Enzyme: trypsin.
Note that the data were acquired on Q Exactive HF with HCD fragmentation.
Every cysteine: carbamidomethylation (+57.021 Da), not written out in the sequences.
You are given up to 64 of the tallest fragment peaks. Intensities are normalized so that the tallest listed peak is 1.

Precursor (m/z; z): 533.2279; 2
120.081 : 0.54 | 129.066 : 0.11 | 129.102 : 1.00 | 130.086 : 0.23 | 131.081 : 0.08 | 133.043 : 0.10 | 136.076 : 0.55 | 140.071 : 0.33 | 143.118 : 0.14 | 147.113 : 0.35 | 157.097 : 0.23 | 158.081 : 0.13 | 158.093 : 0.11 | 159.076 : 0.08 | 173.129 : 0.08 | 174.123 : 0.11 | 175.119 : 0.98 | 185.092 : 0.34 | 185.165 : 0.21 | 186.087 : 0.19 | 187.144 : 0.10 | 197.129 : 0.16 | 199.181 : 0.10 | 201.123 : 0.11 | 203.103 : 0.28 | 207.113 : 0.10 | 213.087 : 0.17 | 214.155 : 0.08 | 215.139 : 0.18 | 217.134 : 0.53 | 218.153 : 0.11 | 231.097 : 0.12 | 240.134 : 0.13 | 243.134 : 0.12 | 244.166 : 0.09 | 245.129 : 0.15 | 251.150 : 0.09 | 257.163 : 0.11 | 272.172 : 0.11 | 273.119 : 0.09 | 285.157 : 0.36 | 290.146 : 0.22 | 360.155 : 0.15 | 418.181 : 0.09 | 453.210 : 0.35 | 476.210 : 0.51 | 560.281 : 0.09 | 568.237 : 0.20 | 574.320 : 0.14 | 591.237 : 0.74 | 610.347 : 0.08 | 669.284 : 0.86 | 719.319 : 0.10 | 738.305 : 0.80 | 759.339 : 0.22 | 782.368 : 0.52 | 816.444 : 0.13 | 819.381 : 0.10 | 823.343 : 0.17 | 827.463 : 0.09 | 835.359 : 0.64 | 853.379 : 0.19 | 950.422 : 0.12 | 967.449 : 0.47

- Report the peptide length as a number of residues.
  Length: 9 residues.

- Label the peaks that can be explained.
  175.119 y1 +R; 290.146 y2 +D; 476.210 y4 +GE; 591.237 y5 +D; 738.305 y6 +F; 835.359 y7 +P; 418.181 y7^2; 231.097 b2 +ET; 158.093 y1-NH3; 273.119 y2-NH3; 213.087 b2-H2O; 203.103 a2; 360.155 int(PFD); 120.081 imm(F)

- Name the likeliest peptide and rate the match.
  ETPFDGEDR
Posterior probability: 0.99
Could also be: -

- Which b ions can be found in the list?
  b2.

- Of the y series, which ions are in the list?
  y1, y2, y4, y5, y6 and y7.

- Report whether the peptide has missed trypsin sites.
  No.